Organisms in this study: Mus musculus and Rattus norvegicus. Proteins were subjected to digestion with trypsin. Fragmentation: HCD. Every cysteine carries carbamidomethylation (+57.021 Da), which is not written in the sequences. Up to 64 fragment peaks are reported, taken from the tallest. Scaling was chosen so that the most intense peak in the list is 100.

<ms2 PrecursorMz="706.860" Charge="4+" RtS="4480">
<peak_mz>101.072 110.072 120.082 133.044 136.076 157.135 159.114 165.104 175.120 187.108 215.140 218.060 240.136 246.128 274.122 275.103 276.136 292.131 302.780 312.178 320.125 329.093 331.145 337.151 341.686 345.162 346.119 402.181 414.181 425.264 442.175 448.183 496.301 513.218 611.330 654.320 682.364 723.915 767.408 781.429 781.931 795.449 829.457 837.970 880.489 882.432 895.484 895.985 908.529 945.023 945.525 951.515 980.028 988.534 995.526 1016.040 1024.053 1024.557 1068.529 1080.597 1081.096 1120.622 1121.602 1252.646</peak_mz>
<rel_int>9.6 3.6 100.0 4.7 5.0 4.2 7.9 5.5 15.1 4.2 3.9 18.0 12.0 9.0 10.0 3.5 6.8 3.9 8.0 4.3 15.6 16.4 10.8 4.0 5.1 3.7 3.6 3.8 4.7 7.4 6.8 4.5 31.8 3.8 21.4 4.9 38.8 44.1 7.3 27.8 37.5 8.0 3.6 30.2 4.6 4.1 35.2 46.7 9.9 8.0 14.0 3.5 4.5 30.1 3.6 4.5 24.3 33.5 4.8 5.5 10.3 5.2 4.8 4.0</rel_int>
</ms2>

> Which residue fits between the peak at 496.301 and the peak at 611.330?
The gap is 115.029, which matches aspartate (D), residue mass 115.027.

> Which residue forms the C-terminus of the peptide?
Arginine [R].

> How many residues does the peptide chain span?
Residues: 26.

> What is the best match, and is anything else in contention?
DGFQGCLASVDLN(deam)GRLPDLIADALHR (confidence 0.98)

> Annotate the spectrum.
[(120.082, "immonium F"), (895.985, "y16++ isotope"), (723.915, "y13++"), (682.364, "y6"), (781.931, "y14++ isotope"), (895.484, "y16++"), (1024.557, "y19++ isotope"), (496.301, "y4"), (837.970, "y15++"), (988.534, "y18++"), (781.429, "y14++"), (1024.053, "y19++"), (611.330, "y5"), (218.060, "int GC"), (320.125, "b3"), (175.120, "y1"), (945.525, "y17++ isotope"), (331.145, "int GCL"), (1081.096, "y20++ isotope"), (274.122, "int CL"), (908.529, "y8"), (101.072, "immonium Q"), (246.128, "int CL-CO"), (795.449, "y7"), (945.023, "y17++"), (159.114, "int SV-CO"), (425.264, "y3"), (276.136, "int FQ"), (1080.597, "y20++"), (1120.622, "y10"), (341.686, "y6++"), (133.044, "immonium C(cam)"), (980.028, "y18-NH3++"), (448.183, "b4"), (312.178, "y2"), (187.108, "int SV"), (292.131, "a3"), (402.181, "int GCLA"), (345.162, "int CLA"), (346.119, "int QGC"), (110.072, "immonium H"), (829.457, "y15-NH3++")]

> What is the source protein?
Neurexin-2 (Nrxn2, E9Q7X7, Mus musculus), residues 1060 to 1085; it is shared, with other genes numbering 3.